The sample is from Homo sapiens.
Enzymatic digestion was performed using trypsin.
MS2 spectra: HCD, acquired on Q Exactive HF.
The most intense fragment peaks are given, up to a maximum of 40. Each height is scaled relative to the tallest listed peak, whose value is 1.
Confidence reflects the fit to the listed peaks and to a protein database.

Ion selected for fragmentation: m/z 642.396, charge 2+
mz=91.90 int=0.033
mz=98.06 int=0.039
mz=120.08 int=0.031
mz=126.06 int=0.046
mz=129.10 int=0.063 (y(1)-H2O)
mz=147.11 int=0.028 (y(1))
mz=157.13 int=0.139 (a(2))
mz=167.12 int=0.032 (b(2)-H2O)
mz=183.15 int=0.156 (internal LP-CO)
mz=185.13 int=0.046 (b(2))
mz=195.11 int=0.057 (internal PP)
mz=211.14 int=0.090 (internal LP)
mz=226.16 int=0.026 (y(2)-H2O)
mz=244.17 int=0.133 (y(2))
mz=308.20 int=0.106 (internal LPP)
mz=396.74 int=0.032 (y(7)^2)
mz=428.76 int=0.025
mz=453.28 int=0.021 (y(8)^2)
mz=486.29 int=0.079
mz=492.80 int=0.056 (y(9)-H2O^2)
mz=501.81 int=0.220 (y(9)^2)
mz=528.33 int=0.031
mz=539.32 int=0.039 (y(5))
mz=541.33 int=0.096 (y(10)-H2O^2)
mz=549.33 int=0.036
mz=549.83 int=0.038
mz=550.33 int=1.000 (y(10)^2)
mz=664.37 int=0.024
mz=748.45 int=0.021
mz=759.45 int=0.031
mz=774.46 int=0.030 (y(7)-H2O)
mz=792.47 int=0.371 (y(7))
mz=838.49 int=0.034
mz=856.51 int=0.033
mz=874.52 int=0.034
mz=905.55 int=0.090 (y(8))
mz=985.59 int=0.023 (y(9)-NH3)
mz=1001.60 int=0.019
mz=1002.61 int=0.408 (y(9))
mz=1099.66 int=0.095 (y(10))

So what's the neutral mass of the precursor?
The expression (m/z − 1.00728) × 2 evaluates to 1282.777 Da.

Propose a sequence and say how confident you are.
ALPPLPRPPTPK, probability 99%

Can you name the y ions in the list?
y1, y2, y5, y7, y8, y9 and y10.

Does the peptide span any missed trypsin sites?
No missed sites.